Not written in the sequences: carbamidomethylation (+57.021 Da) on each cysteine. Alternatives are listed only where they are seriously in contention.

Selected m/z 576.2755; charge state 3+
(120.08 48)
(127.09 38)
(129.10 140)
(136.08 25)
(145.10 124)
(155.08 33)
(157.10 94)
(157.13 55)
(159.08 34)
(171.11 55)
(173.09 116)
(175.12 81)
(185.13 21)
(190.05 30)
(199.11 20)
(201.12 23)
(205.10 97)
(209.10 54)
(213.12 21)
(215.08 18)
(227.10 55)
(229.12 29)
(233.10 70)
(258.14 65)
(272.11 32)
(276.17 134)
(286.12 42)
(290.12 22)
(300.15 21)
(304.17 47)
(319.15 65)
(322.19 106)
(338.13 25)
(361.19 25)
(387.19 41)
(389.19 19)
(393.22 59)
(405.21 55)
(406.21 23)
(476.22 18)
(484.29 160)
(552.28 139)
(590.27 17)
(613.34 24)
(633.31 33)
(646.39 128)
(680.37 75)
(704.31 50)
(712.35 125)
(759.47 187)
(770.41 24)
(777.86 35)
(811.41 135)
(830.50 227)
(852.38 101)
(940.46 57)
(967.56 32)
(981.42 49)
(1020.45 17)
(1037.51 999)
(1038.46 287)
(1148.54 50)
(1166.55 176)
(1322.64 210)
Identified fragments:
175.12 → y1 +R
276.17 → y2 +T
405.21 → y3 +E
552.28 → y4 +F
680.37 → y5 +K
811.41 → y6 +M
406.21 → y6++
940.46 → y7 +E
1037.51 → y8 +P
1166.55 → y9 +E
633.31 → y10++ +V
1322.64 → y11 +G
712.35 → y12++ +T
777.86 → y13++ +M
173.09 → b2 +AT
1148.54 → y9-H2O
155.08 → b2-H2O
286.12 → b3-H2O
145.10 → a2
129.10 → internal GV-CO
157.10 → internal GV
159.08 → internal TG
199.11 → internal EP-CO
201.12 → internal VE-CO
205.10 → internal TM-CO
215.08 → internal TM-H2O
227.10 → internal EP
229.12 → internal VE
233.10 → internal TM
258.14 → internal TGV
272.11 → internal MTG-H2O
290.12 → internal MTG
387.19 → internal TGVE
389.19 → internal EMK
120.08 → immonium F
Putative peptide: ATMTGVEPEMKFETR (99%)
Modified residues: none
Formula: C73H119N19O25S2
Theoretical neutral mass: 1725.8066 Da
Share of listed intensity explained: 64%
Backbone bonds with an ion: 13 of 14
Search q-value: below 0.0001
Protein: Rab GDP dissociation inhibitor (SMACR_01701, A0A8S9A132)
Species: Sordaria macrospora
Precursor neutral mass: 1725.805 Da
Likely interfering peptide: AIHALGTLLSR, 2+, precursor 576.35. Ions: b2 185.13, b3 322.19, b4 393.22, y6 646.39, y7 759.47, y8 830.50

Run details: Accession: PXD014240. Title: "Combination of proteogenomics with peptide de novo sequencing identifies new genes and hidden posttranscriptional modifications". The analysed material came from Sordaria macrospora. The proteins were cleaved with trypsin.